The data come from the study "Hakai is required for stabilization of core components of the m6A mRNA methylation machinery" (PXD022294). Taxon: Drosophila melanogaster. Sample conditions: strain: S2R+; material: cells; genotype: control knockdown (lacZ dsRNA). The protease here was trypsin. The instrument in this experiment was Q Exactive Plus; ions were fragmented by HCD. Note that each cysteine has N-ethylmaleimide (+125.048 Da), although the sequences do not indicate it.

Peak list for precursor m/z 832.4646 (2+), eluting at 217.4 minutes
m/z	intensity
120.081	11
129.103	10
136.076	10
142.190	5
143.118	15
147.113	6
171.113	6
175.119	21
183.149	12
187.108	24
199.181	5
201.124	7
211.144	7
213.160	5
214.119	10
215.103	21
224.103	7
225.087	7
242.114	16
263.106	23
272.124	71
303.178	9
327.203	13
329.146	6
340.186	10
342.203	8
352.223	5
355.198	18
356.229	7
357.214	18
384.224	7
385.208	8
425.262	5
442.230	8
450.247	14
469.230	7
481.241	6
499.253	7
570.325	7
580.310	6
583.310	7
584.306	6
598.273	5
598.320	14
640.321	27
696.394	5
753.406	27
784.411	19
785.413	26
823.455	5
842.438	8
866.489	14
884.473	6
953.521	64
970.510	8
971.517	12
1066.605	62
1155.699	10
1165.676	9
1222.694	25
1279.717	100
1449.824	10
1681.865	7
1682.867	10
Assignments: {"y1 +R": 175.119, "y2 +Q": 303.178, "y3 +F": 450.247, "y4 +W[+3.9949]": 640.321, "y5 +L": 753.406, "y6 +L": 866.489, "y7 +S": 953.521, "y8 +I": 1066.605, "y9 +V": 1165.676, "y10 +G": 1222.694, "y11 +G": 1279.717, "y13 +GI": 1449.824, "b2 +DV": 215.103, "b3 +G": 272.124, "b4 +I": 385.208, "b5 +G": 442.230, "b6 +G": 499.253, "b7 +V": 598.320, "b6-H2O": 481.241, "b7-H2O": 580.310, "a2": 187.108, "a4": 357.214, "a7": 570.325, "p-H2O 2+": 823.455, "internal-GI-CO": 143.118, "internal-GI": 171.113, "internal-IS": 201.124, "internal-VI": 213.160, "internal-GGV": 214.119, "internal-VGIG": 327.203, "immonium F": 120.081}
Top candidate: DVGIGGVISLLW[+3.9949]FQR (90%)
Modified residues: oxidation to kynurenine on W12
Formula: C77H122N20O21
Theoretical neutral mass: 1662.9093 Da
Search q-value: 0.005
Measured neutral mass: 1662.915 Da
Stretches of unproven order: D1-V2